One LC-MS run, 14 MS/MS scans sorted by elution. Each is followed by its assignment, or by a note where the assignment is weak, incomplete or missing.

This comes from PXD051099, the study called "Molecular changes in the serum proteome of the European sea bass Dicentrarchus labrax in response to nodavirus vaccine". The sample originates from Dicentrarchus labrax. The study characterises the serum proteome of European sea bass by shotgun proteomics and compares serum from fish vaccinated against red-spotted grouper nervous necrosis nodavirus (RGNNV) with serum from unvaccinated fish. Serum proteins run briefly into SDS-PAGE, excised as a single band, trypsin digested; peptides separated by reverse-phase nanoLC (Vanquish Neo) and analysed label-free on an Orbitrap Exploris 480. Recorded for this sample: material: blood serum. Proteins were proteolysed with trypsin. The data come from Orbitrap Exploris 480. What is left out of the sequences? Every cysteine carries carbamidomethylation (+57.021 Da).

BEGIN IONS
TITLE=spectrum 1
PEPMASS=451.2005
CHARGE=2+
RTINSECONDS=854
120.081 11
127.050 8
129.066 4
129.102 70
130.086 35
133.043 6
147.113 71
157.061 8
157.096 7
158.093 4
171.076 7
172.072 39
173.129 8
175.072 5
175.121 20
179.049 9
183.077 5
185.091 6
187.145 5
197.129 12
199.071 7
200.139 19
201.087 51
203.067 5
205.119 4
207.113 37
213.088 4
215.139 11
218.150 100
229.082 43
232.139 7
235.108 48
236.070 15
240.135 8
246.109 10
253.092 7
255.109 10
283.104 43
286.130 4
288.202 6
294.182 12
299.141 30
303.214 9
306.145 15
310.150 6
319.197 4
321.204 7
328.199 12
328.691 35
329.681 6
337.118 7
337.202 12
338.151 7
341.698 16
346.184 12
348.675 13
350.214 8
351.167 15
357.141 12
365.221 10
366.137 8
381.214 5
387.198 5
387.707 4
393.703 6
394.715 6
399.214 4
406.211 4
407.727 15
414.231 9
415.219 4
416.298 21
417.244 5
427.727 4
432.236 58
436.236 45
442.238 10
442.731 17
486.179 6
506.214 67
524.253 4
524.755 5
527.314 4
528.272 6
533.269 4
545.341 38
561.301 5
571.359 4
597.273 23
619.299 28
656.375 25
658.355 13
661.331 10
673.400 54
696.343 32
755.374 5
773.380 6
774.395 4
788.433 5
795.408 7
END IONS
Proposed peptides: no peptide assigned

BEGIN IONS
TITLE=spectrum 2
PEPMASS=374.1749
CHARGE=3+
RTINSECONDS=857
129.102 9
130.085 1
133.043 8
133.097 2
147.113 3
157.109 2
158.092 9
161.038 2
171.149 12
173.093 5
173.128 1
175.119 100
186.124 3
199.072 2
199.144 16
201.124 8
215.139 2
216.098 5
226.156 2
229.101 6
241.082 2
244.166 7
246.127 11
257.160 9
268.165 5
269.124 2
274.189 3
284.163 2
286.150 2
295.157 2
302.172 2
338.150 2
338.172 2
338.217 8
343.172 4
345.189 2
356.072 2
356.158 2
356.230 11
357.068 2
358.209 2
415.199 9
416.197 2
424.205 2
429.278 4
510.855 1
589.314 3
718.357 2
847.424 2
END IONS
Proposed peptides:
#1 CIEECGKPK 90%
Assignments:
m/z 129.102: y1-H2O
m/z 130.085: y1-NH3
m/z 133.043: a1
m/z 147.113: y1
m/z 226.156: y2-H2O
m/z 244.166: y2
m/z 246.127: a2
m/z 295.157: y5^2+
m/z 415.199: y7-H2O^2+
m/z 424.205: y7^2+
m/z 429.278: y4
m/z 589.314: y5
m/z 718.357: y6

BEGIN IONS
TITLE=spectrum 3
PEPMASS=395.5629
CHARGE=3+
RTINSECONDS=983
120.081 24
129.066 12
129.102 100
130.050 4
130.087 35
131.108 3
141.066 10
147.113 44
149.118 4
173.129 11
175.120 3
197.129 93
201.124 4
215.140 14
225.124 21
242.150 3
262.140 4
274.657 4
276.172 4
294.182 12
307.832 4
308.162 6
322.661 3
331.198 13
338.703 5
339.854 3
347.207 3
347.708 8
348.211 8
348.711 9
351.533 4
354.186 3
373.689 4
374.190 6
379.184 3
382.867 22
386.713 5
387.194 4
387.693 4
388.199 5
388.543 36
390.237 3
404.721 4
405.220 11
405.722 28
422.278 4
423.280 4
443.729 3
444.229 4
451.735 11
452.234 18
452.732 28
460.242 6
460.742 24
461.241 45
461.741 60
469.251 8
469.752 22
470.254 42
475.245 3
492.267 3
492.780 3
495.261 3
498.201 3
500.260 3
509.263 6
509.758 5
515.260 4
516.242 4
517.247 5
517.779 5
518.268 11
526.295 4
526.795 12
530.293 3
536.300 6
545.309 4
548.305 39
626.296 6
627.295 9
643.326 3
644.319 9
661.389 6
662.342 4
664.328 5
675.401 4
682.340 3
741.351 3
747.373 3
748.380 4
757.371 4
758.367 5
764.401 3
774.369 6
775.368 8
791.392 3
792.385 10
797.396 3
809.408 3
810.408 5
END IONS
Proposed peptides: unassigned

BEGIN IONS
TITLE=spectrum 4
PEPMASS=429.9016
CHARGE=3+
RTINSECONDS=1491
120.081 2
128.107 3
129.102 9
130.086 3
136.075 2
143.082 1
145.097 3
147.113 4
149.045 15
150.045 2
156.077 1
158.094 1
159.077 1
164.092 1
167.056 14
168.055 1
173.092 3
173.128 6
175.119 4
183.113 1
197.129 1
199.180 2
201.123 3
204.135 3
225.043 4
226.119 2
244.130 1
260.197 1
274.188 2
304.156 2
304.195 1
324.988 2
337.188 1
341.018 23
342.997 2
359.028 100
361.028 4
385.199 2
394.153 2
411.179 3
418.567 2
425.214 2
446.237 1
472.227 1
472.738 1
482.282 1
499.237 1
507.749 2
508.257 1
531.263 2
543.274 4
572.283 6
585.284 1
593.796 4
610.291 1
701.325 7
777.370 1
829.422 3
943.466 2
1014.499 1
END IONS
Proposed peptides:
#1 IIGNITKEDER 50%
#2 other 50%
Assignments:
m/z 158.094: y1-NH3
m/z 175.119: y1
m/z 199.180: a2
m/z 304.156: y2
m/z 531.263: y9^2+
m/z 777.370: y6
Further peaks fit a co-eluting peptide: VTAANKEFSYR/3 at m/z 429.22, with b2 201.123, y3 425.214, y4 572.283, y5 701.325, y6 829.422, y7 943.466, y8 1014.499

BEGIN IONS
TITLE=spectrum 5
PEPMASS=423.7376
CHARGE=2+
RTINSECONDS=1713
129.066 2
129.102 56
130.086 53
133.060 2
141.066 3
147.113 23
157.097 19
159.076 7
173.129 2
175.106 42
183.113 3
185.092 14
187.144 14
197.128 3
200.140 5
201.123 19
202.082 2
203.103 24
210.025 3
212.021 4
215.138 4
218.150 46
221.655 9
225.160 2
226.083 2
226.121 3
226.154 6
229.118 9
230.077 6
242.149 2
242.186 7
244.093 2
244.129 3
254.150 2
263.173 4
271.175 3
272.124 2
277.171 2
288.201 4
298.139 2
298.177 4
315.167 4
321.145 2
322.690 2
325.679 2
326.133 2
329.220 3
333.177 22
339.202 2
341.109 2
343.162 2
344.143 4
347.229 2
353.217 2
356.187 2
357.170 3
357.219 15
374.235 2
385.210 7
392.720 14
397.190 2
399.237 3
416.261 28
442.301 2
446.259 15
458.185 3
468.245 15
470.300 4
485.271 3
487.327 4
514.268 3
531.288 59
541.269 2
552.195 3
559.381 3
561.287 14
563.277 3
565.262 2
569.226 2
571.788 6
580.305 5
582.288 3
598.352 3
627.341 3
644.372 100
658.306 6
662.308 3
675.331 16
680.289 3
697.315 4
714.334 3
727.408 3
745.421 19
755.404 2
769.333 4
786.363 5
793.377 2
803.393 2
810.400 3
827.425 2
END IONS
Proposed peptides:
#1 TTLDQIR 85%
#2 other 15%
Assignments:
m/z 175.106: a2
m/z 185.092: b2-H2O
m/z 203.103: b2
m/z 271.175: y2-NH3
m/z 288.201: y2
m/z 298.177: b3-H2O
m/z 322.690: y5^2+
m/z 399.237: y3-NH3
m/z 416.261: y3
m/z 531.288: y4
m/z 627.341: y5-NH3
m/z 644.372: y5
m/z 727.408: y6-H2O
m/z 745.421: y6

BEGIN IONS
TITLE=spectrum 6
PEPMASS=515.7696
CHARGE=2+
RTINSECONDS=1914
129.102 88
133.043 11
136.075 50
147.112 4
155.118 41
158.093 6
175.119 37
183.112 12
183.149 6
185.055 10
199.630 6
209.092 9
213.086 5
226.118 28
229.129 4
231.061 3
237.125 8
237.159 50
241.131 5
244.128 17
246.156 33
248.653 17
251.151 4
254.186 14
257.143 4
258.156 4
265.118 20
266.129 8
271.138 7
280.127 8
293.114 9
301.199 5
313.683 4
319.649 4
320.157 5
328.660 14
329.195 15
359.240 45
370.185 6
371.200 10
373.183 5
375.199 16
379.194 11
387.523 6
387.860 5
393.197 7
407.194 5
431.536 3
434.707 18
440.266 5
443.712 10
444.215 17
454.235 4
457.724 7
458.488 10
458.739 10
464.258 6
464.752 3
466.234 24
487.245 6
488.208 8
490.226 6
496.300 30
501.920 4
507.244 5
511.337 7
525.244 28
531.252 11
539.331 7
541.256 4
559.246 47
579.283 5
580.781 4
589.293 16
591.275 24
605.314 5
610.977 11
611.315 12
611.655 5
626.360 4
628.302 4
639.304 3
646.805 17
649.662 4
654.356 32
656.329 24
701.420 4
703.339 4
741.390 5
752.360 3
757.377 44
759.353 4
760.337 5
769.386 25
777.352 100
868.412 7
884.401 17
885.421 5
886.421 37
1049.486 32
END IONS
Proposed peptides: unknown

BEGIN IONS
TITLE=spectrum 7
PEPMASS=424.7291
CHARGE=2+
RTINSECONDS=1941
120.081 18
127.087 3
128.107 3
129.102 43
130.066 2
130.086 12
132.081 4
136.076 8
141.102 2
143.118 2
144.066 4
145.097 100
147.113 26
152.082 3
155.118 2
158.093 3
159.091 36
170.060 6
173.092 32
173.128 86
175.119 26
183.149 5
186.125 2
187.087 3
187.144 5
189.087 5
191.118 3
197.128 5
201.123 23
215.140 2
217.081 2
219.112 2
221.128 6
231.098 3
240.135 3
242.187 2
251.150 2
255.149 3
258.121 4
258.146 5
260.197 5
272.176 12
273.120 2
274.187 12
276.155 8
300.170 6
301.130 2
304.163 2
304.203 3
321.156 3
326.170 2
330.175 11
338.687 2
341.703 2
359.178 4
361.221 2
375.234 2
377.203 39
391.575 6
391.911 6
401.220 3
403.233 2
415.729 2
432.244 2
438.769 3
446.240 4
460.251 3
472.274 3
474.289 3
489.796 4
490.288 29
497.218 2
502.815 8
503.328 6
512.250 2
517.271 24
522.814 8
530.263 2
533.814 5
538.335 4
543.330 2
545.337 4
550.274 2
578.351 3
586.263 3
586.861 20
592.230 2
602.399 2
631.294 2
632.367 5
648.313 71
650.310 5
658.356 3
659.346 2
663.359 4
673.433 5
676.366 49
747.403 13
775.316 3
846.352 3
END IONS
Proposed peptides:
#1 TAWITEK 95%
Assignments:
m/z 129.102: y1-H2O
m/z 130.086: y1-NH3
m/z 145.097: a2
m/z 147.113: y1
m/z 159.091: imm(W)
m/z 173.092: b2
m/z 258.146: y2-H2O
m/z 276.155: y2
m/z 330.175: y5-NH3^2+
m/z 338.687: y5^2+
m/z 377.203: y3
m/z 401.220: int(WIT)
m/z 472.274: y4-H2O
m/z 490.288: y4
m/z 530.263: int(WITE)
m/z 658.356: y5-H2O
m/z 659.346: y5-NH3
m/z 676.366: y5
m/z 747.403: y6

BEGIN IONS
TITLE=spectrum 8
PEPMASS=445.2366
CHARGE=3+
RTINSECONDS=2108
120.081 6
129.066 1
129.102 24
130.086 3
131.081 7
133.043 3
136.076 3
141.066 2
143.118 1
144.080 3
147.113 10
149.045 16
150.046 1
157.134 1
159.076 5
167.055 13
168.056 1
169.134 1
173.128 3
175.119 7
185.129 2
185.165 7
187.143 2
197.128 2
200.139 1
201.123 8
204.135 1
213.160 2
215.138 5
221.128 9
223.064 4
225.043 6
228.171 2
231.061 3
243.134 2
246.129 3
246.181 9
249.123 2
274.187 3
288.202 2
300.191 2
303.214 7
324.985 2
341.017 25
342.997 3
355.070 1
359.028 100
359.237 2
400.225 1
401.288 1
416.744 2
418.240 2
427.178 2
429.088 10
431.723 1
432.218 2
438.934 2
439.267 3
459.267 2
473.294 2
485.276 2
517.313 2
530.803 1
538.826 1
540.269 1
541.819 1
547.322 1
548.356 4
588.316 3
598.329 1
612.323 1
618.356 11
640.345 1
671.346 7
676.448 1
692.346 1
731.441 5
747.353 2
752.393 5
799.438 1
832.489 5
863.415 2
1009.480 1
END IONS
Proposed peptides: no reliable match

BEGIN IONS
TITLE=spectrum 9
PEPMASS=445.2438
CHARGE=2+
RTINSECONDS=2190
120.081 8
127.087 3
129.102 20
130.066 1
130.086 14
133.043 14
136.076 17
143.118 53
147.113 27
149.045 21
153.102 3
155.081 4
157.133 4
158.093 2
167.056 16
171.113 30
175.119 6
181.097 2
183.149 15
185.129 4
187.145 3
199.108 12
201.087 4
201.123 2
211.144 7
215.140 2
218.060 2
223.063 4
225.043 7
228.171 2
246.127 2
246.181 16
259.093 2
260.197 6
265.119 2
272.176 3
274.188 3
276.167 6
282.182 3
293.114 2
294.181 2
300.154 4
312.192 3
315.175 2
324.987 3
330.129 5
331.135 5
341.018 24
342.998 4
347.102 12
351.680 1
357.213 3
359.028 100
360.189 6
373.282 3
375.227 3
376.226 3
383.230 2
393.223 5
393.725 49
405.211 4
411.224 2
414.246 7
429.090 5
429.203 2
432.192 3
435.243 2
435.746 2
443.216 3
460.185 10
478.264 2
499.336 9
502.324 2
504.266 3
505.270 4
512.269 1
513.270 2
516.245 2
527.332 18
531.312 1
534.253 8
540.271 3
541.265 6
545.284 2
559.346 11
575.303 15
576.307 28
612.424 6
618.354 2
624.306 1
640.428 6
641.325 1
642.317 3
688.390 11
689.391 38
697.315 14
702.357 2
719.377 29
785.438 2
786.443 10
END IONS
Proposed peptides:
#1 GLCGEIIK 90%
Assignments:
m/z 129.102: y1-H2O
m/z 130.086: y1-NH3
m/z 133.043: imm(C(cam))
m/z 143.118: a2
m/z 147.113: y1
m/z 153.102: b2-H2O
m/z 171.113: b2
m/z 260.197: y2
m/z 300.154: int(GEI)
m/z 347.102: int(CGE)
m/z 351.680: y6-NH3^2+
m/z 360.189: y6^2+
m/z 373.282: y3
m/z 460.185: int(LCGE)
m/z 502.324: y4
m/z 559.346: y5
m/z 702.357: y6-NH3
m/z 719.377: y6

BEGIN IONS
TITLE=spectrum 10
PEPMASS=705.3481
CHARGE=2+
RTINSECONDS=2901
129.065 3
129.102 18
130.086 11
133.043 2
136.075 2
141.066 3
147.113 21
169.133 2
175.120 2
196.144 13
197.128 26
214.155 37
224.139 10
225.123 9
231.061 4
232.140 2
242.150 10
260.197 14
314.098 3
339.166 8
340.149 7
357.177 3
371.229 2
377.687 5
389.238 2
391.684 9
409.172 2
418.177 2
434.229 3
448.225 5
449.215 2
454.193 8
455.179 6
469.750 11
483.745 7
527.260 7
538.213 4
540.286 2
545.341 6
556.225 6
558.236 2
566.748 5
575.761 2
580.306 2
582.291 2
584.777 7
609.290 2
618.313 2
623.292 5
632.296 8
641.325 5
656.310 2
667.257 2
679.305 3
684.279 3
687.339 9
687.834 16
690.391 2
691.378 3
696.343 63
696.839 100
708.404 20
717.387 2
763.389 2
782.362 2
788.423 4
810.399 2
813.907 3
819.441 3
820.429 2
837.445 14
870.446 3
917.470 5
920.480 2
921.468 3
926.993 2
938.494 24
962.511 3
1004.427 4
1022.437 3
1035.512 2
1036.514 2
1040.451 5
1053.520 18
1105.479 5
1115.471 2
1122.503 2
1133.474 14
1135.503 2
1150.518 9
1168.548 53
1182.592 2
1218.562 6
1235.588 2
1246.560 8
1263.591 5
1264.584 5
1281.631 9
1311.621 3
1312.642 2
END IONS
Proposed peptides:
#1 QLDDEDSILPHK 70%
#2 other 30%
Assignments:
m/z 129.102: y1-H2O
m/z 130.086: y1-NH3
m/z 147.113: y1
m/z 214.155: a2
m/z 224.139: b2-H2O
m/z 225.123: b2-NH3
m/z 231.061: int(DD)
m/z 242.150: b2
m/z 339.166: b3-H2O
m/z 340.149: b3-NH3
m/z 357.177: b3
m/z 454.193: b4-H2O
m/z 455.179: b4-NH3
m/z 469.750: y8^2+
m/z 527.260: y9^2+
m/z 584.777: y10^2+
m/z 623.292: b11-H2O^2+
m/z 632.296: b11^2+
m/z 641.325: y11^2+
m/z 696.343: p-H2O^2+
m/z 696.839: p-NH3^2+
m/z 920.480: y8-H2O
m/z 921.468: y8-NH3
m/z 938.494: y8
m/z 1035.512: y9-H2O
m/z 1036.514: y9-H2O 13C
m/z 1053.520: y9
m/z 1168.548: y10
m/z 1235.588: a11
m/z 1246.560: b11-NH3
m/z 1263.591: b11
m/z 1264.584: b11 13C
m/z 1281.631: y11

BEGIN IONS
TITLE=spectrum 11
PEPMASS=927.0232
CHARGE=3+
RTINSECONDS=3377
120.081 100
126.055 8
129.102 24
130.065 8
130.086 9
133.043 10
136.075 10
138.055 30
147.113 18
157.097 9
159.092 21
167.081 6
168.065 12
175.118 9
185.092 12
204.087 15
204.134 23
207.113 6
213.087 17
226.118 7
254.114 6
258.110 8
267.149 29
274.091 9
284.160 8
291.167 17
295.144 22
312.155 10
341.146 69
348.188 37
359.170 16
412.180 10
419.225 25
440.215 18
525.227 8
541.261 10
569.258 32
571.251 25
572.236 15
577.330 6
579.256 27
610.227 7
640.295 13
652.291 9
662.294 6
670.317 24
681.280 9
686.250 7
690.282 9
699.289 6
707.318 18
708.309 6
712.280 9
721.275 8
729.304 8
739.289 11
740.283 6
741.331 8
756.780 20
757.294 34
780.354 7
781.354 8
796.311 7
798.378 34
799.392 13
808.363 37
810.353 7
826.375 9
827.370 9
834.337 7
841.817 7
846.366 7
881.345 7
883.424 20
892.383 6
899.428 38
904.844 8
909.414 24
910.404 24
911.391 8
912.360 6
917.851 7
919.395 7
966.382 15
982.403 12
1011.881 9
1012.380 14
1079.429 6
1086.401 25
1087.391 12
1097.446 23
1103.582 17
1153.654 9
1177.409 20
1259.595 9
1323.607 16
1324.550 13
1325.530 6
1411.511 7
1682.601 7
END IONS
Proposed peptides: no reliable match

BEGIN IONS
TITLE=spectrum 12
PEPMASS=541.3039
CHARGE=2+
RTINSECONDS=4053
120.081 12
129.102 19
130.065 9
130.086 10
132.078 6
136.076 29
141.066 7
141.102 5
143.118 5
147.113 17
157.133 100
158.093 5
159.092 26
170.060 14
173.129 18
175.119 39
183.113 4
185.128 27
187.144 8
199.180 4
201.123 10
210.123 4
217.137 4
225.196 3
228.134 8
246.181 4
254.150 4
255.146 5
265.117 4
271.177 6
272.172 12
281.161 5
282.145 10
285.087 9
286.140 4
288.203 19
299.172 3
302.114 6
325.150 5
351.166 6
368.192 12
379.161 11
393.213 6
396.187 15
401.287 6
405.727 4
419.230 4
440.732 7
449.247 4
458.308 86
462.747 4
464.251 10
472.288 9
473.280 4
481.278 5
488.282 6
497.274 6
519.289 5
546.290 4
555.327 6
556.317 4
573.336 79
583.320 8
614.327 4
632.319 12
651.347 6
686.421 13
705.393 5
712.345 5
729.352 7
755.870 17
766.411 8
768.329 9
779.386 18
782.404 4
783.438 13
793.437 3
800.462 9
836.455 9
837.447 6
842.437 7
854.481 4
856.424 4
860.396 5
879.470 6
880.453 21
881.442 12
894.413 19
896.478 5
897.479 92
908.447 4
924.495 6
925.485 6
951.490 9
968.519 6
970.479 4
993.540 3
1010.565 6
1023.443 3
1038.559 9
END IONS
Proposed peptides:
#1 [Gln->pyro-Glu]-QLNGLDGILR 55%
#2 [Gln->pyro-Glu]-QLGNLDGILR 40%
The order of two neighbouring residues is in doubt.
Assignments under the best match:
m/z 158.093: y1-NH3
m/z 175.119: y1
m/z 271.177: y2-NH3
m/z 286.140: int(GLD)
m/z 288.203: y2
m/z 368.192: a4
m/z 379.161: b4-NH3
m/z 396.187: b4
m/z 401.287: y3
m/z 458.308: y4
m/z 555.327: y5-H2O
m/z 573.336: y5
m/z 686.421: y6
Further peaks fit a co-eluting peptide: WDFCSIPR/2 at m/z 540.75, with y2 272.172, b2 302.114, y4 472.288, y5 632.319, y6 779.386, y7 894.413

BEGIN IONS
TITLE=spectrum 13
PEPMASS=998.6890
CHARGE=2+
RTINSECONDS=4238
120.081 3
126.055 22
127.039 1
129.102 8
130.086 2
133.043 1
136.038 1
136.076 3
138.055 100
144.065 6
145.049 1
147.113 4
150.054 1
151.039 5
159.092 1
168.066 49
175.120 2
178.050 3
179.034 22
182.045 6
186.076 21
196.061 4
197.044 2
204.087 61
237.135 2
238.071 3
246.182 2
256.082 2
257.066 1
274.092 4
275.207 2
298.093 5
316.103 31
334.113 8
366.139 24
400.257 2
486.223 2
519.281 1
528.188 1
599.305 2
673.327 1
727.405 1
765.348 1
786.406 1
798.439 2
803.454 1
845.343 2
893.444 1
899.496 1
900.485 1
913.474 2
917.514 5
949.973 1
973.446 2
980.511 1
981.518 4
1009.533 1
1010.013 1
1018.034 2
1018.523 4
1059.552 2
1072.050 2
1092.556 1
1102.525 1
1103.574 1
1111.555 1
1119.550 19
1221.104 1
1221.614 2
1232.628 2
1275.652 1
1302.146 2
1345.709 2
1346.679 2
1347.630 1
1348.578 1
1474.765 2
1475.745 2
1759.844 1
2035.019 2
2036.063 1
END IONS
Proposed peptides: no peptide assigned

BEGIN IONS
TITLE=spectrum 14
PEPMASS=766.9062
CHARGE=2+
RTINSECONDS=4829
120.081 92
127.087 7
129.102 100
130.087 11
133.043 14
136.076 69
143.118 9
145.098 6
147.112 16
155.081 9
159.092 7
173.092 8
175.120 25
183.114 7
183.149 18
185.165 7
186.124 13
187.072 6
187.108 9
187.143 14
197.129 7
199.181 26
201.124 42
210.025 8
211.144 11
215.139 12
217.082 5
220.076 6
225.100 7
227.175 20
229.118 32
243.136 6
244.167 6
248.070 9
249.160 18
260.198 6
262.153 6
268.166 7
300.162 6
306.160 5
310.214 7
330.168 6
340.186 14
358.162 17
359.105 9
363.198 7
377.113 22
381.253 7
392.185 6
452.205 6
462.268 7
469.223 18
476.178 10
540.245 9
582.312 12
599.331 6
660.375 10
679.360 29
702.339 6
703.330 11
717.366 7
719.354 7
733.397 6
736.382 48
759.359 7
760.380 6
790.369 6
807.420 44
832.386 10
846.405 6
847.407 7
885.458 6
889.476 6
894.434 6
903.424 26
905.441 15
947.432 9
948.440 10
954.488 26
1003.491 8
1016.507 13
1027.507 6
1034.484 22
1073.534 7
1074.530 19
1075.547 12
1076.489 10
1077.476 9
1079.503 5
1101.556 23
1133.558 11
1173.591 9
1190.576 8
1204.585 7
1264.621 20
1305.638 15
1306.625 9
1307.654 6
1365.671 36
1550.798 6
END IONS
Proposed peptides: not identified